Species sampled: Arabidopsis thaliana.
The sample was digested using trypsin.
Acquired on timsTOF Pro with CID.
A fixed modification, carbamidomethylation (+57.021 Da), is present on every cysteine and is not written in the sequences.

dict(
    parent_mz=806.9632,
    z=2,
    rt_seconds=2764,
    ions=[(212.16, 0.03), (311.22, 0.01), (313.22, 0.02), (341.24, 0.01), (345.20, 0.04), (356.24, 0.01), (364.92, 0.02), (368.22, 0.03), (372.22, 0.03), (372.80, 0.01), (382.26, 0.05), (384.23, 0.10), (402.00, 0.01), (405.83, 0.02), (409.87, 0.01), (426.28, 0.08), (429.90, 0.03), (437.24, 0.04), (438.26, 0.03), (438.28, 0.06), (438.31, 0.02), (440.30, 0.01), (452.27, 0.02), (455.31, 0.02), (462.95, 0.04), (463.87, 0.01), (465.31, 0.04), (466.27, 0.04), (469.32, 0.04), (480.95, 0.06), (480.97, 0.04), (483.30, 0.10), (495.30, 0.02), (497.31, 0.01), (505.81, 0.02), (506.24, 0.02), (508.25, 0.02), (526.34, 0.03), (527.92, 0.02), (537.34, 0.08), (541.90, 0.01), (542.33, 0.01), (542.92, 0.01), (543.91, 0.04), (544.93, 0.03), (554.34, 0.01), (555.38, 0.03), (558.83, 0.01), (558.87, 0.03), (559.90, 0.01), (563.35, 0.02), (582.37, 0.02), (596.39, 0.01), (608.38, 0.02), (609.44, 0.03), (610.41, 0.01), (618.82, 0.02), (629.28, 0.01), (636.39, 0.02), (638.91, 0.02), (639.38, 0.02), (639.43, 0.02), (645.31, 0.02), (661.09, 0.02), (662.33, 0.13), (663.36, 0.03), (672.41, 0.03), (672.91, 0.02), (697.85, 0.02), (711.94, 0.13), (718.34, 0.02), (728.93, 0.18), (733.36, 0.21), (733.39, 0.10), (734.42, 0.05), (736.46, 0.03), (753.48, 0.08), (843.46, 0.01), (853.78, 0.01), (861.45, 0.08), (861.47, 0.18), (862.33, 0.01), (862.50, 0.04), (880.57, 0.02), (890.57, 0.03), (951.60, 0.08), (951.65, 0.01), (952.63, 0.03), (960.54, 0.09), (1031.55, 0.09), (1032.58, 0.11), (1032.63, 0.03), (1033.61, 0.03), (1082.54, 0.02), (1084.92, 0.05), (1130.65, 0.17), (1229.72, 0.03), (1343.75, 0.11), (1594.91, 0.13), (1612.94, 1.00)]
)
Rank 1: GVLNVVAVKAPGFGER, probability 0.99
Monoisotopic mass: 1611.9097 Da
Precursor mass error: +1.3 ppm
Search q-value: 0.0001
Neutral mass: 1611.912 Da
Interpreted peaks:
  508.25 y4
  662.33 y6
  733.36 y7
  861.45 y8
  960.54 y9
  1031.55 y10
  1130.65 y11
  1229.72 y12
  1343.75 y13
  728.93 y14^2+
  384.23 b4
  483.30 b5
  582.37 b6
  880.57 b9
  951.60 b10
  645.31 y6-NH3
  843.46 y8-H2O
  663.36 y13-H2O^2+
  466.27 b5-NH3
  636.39 b7-NH3
  1612.94 prec